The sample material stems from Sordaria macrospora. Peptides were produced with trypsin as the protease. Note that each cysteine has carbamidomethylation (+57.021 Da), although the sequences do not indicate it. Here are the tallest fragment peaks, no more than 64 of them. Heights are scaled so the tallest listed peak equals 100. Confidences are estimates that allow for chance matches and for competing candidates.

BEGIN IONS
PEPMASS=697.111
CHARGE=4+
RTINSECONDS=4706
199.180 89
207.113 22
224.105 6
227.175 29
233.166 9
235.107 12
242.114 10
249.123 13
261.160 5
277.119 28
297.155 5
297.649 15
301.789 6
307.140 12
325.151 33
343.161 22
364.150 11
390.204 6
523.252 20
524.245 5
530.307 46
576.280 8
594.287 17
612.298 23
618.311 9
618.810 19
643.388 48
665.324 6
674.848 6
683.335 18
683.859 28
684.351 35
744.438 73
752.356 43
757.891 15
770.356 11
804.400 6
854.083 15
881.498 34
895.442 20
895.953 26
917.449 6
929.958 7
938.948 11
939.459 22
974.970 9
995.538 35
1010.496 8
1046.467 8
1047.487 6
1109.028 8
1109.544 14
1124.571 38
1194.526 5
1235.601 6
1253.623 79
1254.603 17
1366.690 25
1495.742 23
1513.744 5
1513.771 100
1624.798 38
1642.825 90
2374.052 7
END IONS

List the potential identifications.
LLPGSTPTAASFEFLEENHTLGNALR
Certainty: 0.99
Lower-ranked matches: none

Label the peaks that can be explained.
1513.77 y13, 1642.83 y14, 199.18 a2, 1253.62 y11, 744.44 y7, 643.39 y6, 530.31 y5, 1124.57 y10, 1624.80 y14-H2O, 995.54 y9, 881.50 y8, 227.18 b2, 277.12 internal FE, 683.86 y12^2+, 1366.69 y12, 1495.74 y13-H2O, 343.16 internal PGST, 207.11 internal SF-CO, 895.44 y15^2+, 618.81 y11-NH3^2+, 249.12 internal FE-CO, 235.11 internal SF, 364.15 internal SFE, 938.95 y16^2+, 242.11 internal PGS, 618.31 y11-H2O^2+, 233.17 internal FL-CO, 1109.03 y20^2+, 929.96 y16-H2O^2+, 224.11 internal PGS-H2O, 674.85 y12-H2O^2+, 390.20 internal EFL, 1235.60 y11-H2O, 261.16 internal FL

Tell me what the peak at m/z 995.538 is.
The signal at m/z 995.538 is annotated y9: the last 9 residues (NHTLGNALR), charge 1+.

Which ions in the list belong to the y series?
y5, y6, y7, y8, y9, y10, y11, y12, y13, y14, y15, y16 and y20.

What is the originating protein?
DNA-directed RNA polymerases I and III subunit RPAC2 (SMACR_08854, A0A8S8ZVK2), residues 58 to 83.